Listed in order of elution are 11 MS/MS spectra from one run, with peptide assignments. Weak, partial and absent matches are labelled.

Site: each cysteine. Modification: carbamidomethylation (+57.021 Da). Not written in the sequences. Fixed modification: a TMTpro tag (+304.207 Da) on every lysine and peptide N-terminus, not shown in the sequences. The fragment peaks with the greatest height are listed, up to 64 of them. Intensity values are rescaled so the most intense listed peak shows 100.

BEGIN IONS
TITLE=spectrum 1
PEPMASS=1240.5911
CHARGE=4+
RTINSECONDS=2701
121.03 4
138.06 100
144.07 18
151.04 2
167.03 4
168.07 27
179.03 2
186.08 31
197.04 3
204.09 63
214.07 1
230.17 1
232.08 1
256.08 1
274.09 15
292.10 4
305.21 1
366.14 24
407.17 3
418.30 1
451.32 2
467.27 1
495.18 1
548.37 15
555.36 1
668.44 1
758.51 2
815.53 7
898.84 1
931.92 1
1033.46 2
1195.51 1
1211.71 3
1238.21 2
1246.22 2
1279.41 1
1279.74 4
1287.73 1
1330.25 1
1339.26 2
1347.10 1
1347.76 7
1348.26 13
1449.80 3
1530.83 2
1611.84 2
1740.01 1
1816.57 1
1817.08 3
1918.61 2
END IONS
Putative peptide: LHINHNNLTESVGPLPK carrying about 2467 Da of N-glycan of unsettled composition, taking the precursor as the M+1 isotope peak, very likely, 90%
Assignments: 138.06 is oxonium HexNAc fragment, 204.09 is oxonium HexNAc, 186.08 is oxonium HexNAc-H2O, 168.07 is oxonium HexNAc-2H2O, 366.14 is oxonium HexHexNAc, 144.07 is oxonium HexNAc fragment, 548.37 is y(2), 1348.26 is Y1^2 M+1, 1347.76 is Y1^2, 815.53 is y(5), 758.51 is y(4), 1246.22 is Y0^2, 451.32 is y(1), 555.36 is b(2), 898.84 is Y1^3, 668.44 is b(3), 418.30 is b(1), 305.21 is tag ion

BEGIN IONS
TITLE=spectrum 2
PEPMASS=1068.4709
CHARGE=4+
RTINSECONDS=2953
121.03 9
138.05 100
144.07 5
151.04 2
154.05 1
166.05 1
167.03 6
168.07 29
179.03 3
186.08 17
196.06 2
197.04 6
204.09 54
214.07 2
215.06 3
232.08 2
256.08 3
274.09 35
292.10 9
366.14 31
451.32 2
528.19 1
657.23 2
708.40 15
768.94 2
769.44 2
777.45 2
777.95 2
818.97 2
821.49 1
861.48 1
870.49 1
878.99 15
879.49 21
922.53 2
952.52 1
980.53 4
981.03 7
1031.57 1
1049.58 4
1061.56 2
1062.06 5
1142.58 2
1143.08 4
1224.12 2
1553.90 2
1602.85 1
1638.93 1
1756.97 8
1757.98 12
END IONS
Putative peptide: GGNVTLPCK carrying about 2717 Da of N-glycan of unsettled composition, very likely, 90%
Assignments: 138.05 is oxonium HexNAc fragment, 204.09 is oxonium HexNAc, 274.09 is oxonium NeuAc-H2O, 366.14 is oxonium HexHexNAc, 168.07 is oxonium HexNAc-2H2O, 879.49 is Y1^2 M+1, 186.08 is oxonium HexNAc-H2O, 878.99 is Y1^2, 708.40 is y(3), 1757.98 is Y1 M+1, 292.10 is oxonium NeuAc, 1756.97 is Y1, 981.03 is Y2^2 M+1, 1062.06 is Y3^2 M+1, 144.07 is oxonium HexNAc fragment, 1143.08 is Y4^2 M+1, 980.53 is Y2^2, 1061.56 is Y3^2, 1553.90 is Y0, 777.95 is Y0^2 M+1, 1142.58 is Y4^2, 451.32 is y(1), 657.23 is oxonium HexHexNAcNeuAc, 922.53 is y(5), 777.45 is Y0^2, 528.19 is oxonium Hex2HexNAc, 821.49 is y(4)

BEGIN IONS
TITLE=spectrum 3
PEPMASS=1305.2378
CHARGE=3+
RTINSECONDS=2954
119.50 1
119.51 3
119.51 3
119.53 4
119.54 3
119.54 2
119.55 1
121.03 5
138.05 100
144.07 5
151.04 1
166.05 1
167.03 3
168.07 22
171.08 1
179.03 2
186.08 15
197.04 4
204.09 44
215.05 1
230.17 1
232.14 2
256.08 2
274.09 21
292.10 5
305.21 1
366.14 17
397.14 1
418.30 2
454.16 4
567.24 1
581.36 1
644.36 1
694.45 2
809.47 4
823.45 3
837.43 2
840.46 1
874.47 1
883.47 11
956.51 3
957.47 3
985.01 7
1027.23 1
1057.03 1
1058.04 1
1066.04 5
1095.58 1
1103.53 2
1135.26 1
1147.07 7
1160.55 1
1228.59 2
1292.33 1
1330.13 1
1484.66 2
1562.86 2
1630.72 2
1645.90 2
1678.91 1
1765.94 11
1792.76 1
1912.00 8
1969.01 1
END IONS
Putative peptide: LYLDHNN[Glycan:HexNAc4Hex5Fuc1NeuAc2]LTR, very likely, 90%
PTMs: an N-glycan of composition HexNAc4Hex5Fuc1NeuAc2 on N7
Error: +1.9 ppm
Order taken from the database: H5-L8, T9-R10
Assignments: 138.05 is oxonium HexNAc fragment, 204.09 is oxonium HexNAc, 168.07 is oxonium HexNAc-2H2O, 274.09 is oxonium NeuAc-H2O, 366.14 is oxonium HexHexNAc, 186.08 is oxonium HexNAc-H2O, 883.47 is Y1^2, 1765.94 is Y1, 1912.00 is Y1+Fuc, 1147.07 is Y4^2, 985.01 is Y2^2, 1066.04 is Y3^2, 292.10 is oxonium NeuAc, 144.07 is oxonium HexNAc fragment, 809.47 is b(4), 956.51 is Y1+Fuc^2, 694.45 is b(3), 1562.86 is Y0, 418.30 is b(1), 1058.04 is Y2+Fuc^2, 581.36 is b(2), 1969.01 is Y2, 644.36 is b(8)^2, 305.21 is tag ion

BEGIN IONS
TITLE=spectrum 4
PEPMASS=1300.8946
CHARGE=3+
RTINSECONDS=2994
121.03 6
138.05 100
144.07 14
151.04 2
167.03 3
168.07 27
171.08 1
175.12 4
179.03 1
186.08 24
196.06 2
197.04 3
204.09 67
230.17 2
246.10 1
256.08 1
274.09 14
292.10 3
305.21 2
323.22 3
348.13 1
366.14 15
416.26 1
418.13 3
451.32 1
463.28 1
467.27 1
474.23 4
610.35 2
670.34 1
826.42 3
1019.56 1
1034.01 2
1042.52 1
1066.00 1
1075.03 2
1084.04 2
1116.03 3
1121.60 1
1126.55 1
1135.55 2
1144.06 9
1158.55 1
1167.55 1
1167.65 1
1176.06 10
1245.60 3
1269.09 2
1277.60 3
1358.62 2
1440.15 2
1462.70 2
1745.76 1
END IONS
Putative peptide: GTFTDCALAN[Glycan:HexNAc4Hex4NeuAc1]M[Oxidation]TEQIR isolated at M+1, very likely, 90%
PTMs: an N-glycan of composition HexNAc4Hex4NeuAc1 on N10 and oxidation on M11
Order taken from the database: G1-T2, T4-D5, C6-E13, Q14-I15
Assignments: 138.05 is oxonium HexNAc fragment, 204.09 is oxonium HexNAc, 168.07 is oxonium HexNAc-2H2O, 186.08 is oxonium HexNAc-H2O, 366.14 is oxonium HexHexNAc, 274.09 is oxonium NeuAc-H2O, 144.07 is oxonium HexNAc fragment, 1176.06 is Y1^2, 175.12 is y(1), 826.42 is b(5), 292.10 is oxonium NeuAc, 1277.60 is Y2^2, 1358.62 is Y3^2, 610.35 is b(3), 305.21 is tag ion, 416.26 is y(3), 463.28 is b(2)

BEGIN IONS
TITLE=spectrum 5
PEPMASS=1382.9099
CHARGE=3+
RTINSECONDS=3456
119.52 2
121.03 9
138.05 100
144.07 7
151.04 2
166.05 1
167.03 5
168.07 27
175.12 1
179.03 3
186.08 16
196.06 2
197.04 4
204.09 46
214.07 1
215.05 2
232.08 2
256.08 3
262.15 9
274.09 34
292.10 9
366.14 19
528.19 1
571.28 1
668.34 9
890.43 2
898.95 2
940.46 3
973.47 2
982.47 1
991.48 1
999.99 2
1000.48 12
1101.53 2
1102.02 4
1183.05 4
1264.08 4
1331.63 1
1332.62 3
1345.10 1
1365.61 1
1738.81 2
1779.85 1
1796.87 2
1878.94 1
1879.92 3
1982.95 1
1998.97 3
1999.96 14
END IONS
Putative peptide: unassigned

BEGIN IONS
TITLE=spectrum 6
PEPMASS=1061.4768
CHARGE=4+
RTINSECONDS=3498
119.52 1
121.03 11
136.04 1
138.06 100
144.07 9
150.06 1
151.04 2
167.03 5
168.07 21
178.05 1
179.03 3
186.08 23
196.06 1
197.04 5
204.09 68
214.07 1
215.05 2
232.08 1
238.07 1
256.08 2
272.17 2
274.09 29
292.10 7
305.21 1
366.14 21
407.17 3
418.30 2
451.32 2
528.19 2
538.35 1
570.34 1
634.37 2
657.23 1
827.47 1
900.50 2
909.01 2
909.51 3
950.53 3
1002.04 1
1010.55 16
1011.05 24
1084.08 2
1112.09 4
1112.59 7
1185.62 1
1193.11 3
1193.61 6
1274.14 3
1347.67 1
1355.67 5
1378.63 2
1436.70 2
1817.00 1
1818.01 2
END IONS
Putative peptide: ITDIENGSLANIPR plus an N-glycan near 2426 Da; its composition is open, very likely, 90%
Assignments: 138.06 is oxonium HexNAc fragment, 204.09 is oxonium HexNAc, 1011.05 is Y1^2 M+1, 186.08 is oxonium HexNAc-H2O, 168.07 is oxonium HexNAc-2H2O, 366.14 is oxonium HexHexNAc, 1010.55 is Y1^2, 144.07 is oxonium HexNAc fragment, 1112.59 is Y2^2 M+1, 1193.61 is Y3^2 M+1, 1112.09 is Y2^2, 1274.14 is Y4^2, 1193.11 is Y3^2, 909.51 is Y0^2 M+1, 634.37 is b(3), 528.19 is oxonium Hex2HexNAc, 272.17 is y(2), 1818.01 is Y0 M+1, 909.01 is Y0^2, 418.30 is b(1), 1817.00 is Y0, 570.34 is y(5), 305.21 is tag ion, 827.47 is y(8)

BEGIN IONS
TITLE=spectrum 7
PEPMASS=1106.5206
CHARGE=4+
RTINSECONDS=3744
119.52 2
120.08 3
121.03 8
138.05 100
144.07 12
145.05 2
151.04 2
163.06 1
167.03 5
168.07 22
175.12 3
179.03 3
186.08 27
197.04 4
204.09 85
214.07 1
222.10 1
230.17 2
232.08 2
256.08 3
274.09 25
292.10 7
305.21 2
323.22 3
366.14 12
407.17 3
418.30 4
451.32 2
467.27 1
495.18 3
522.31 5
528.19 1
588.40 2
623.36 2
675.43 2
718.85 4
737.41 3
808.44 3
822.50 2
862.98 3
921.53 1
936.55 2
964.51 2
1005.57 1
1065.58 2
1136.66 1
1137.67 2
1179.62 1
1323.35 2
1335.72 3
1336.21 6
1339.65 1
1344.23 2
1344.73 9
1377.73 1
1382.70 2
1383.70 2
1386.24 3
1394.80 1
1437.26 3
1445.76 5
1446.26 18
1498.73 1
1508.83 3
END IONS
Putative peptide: LGLSFNSISAVDNGSLANTPHLR plus an N-glycan near 1736 Da; its composition is open, very likely, 90%
Assignments: 138.05 is oxonium HexNAc fragment, 204.09 is oxonium HexNAc, 186.08 is oxonium HexNAc-H2O, 274.09 is oxonium NeuAc-H2O, 168.07 is oxonium HexNAc-2H2O, 366.14 is oxonium HexHexNAc, 144.07 is oxonium HexNAc fragment, 292.10 is oxonium NeuAc, 1445.76 is Y1^2, 522.31 is y(4), 418.30 is b(1), 175.12 is y(1), 808.44 is y(7), 737.41 is y(6), 1508.83 is b(12), 120.08 is imm. F, 305.21 is tag ion, 1344.23 is Y0^2, 623.36 is y(5), 822.50 is b(5), 675.43 is b(4), 588.40 is b(3), 936.55 is b(6), 1065.58 is y(10), 1137.67 is b(8) M+1, 921.53 is y(8), 1005.57 is b(7)-H2O, 528.19 is oxonium Hex2HexNAc, 1179.62 is y(11), 1136.66 is b(8)

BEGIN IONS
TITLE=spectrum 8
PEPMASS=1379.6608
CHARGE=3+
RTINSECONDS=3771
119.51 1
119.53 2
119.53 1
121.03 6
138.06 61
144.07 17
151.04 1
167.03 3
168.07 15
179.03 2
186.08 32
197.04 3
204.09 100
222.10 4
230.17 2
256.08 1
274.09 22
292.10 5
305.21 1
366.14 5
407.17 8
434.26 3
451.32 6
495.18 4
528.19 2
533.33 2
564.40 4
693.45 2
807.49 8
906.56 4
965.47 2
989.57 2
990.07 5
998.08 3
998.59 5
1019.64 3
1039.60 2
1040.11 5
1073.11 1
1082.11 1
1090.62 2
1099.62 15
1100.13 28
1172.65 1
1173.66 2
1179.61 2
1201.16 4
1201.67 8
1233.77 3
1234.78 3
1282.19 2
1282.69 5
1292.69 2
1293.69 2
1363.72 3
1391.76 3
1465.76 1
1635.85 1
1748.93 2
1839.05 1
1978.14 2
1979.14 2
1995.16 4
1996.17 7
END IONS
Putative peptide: EVN[Glycan:HexNAc6Hex3Fuc1NeuAc1]DTLLVNELK, very likely, 90%
PTMs: an N-glycan of composition HexNAc6Hex3Fuc1NeuAc1 on N3
Error: +4.4 ppm
Order taken from the database: N3-D4, T5-L6
Assignments: 204.09 is oxonium HexNAc, 138.06 is oxonium HexNAc fragment, 186.08 is oxonium HexNAc-H2O, 1100.13 is Y1^2 M+1, 274.09 is oxonium NeuAc-H2O, 144.07 is oxonium HexNAc fragment, 168.07 is oxonium HexNAc-2H2O, 1099.62 is Y1^2, 807.49 is y(4), 1201.67 is Y2^2 M+1, 1996.17 is Y0 M+1, 451.32 is y(1), 366.14 is oxonium HexHexNAc, 292.10 is oxonium NeuAc, 998.59 is Y0^2 M+1, 1282.69 is Y3^2 M+1, 564.40 is y(2), 906.56 is y(5), 1995.16 is Y0, 1201.16 is Y2^2, 434.26 is b(1), 1019.64 is y(6), 1234.78 is y(8) M+1, 998.08 is Y0^2, 1233.77 is y(8), 693.45 is y(3), 1282.19 is Y3^2, 533.33 is b(2), 528.19 is oxonium Hex2HexNAc, 1172.65 is Y1+Fuc^2, 305.21 is tag ion

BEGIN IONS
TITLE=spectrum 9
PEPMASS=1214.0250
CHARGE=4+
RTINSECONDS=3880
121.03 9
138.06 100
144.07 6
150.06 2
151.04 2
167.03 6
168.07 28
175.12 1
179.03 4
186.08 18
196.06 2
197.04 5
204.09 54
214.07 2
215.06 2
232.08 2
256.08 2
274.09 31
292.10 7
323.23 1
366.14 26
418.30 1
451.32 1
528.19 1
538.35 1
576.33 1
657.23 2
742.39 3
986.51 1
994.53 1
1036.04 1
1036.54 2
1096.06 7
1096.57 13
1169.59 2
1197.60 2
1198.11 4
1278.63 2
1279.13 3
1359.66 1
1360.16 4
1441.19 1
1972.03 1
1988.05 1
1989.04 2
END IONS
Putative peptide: LANLTQGEDQYYLR, glycosylated (about 2864 Da of glycan, composition uncertain), taking the precursor as the M+1 isotope peak, very likely, 90%
Assignments: 138.06 is oxonium HexNAc fragment, 204.09 is oxonium HexNAc, 168.07 is oxonium HexNAc-2H2O, 366.14 is oxonium HexHexNAc, 186.08 is oxonium HexNAc-H2O, 1096.57 is Y1^2 M+1, 1096.06 is Y1^2, 144.07 is oxonium HexNAc fragment, 1198.11 is Y2^2 M+1, 1360.16 is Y4^2 M+1, 1279.13 is Y3^2 M+1, 742.39 is y(5), 1989.04 is Y0 M+1, 1278.63 is Y3^2, 1197.60 is Y2^2, 994.53 is Y0^2, 528.19 is oxonium Hex2HexNAc, 418.30 is b(1), 1359.66 is Y4^2, 1988.05 is Y0, 175.12 is y(1)

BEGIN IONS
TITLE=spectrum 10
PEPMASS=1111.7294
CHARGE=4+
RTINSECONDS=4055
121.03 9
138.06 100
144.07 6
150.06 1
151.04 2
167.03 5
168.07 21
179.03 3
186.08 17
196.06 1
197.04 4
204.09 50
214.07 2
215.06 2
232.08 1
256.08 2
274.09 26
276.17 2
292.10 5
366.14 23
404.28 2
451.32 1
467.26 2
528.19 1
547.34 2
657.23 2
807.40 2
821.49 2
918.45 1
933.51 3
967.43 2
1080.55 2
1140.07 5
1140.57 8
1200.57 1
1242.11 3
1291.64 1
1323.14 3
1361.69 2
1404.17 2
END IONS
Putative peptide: no peptide assigned

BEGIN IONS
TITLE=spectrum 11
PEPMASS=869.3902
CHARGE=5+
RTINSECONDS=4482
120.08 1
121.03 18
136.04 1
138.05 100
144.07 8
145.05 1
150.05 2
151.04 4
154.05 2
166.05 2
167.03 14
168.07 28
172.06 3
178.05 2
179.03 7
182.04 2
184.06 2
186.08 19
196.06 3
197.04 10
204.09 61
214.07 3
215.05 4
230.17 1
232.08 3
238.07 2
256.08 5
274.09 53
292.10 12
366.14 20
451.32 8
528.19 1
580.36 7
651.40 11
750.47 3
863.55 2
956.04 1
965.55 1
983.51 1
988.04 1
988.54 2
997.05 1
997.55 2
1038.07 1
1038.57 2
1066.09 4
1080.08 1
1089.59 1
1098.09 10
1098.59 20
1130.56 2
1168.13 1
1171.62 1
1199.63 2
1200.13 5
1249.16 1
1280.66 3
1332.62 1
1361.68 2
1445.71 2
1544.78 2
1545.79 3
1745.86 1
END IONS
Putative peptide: NM[Oxidation]TLFSDLVAEK plus an N-glycan near 2351 Da; its composition is open, very likely, 90%
Assignments: 138.05 is oxonium HexNAc fragment, 204.09 is oxonium HexNAc, 168.07 is oxonium HexNAc-2H2O, 366.14 is oxonium HexHexNAc, 1098.59 is Y1^2 M+1, 186.08 is oxonium HexNAc-H2O, 651.40 is y(3), 1098.09 is Y1^2, 451.32 is y(1), 144.07 is oxonium HexNAc fragment, 580.36 is y(2), 1200.13 is Y2^2 M+1, 750.47 is y(4), 1280.66 is Y3^2, 1199.63 is Y2^2, 1361.68 is Y4^2, 863.55 is y(5), 528.19 is oxonium Hex2HexNAc, 120.08 is imm. F

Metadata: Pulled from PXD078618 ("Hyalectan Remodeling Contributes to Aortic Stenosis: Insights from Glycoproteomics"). The sample comes from Homo sapiens. The sample: material: aortic valve leaflet; extract: guanidine HCl extract, glycopeptide enriched (HILIC-Z); multiplexed groups: control valve, noncalcified and calcified regions of diseased valve, pooled reference. Proteins were proteolysed with trypsin. Instrument = Orbitrap Ascend; fragmentation = HCD.